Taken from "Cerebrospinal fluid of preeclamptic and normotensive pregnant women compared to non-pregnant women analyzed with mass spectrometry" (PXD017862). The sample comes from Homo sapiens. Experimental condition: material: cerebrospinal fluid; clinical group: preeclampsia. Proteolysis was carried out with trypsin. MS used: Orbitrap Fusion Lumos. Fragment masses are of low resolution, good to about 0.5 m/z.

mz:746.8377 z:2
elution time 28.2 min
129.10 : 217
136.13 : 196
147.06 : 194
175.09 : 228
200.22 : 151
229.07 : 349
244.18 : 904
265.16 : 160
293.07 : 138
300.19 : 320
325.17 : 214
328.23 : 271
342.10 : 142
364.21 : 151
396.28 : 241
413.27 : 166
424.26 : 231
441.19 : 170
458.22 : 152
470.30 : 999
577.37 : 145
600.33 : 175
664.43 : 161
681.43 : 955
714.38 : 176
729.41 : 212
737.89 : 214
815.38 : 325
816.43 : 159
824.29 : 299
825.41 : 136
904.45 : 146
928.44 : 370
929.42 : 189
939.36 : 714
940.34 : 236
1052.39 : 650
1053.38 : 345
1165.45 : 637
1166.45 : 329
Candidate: GGNVLLDC(cam)SAESDR (99%)
Formula: C58H97N19O25S | Monoisotopic mass: 1491.6624 Da | Mass error: -1.0 ppm | Explained intensity: 54% | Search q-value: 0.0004 | Taxon: Homo sapiens | Neutral mass: 1491.661 Da | Order not fixed by the main ion series: G1-N3, A10-D13
Fragment matches:
- y1, 175.09
- b3, 229.07
- a4, 300.19
- b4, 328.23
- a5, 413.27
- b5-NH3, 424.26
- b5, 441.19
- y8²⁺, 470.30
- y5, 577.37
- y6, 664.43
- parent-H2O²⁺, 737.89
- y7, 824.29
- y7 iso1, 825.41
- y8, 939.36
- y8 iso1, 940.34
- y9, 1052.39
- y9 iso1, 1053.38
- y10, 1165.45
- y10 iso1, 1166.45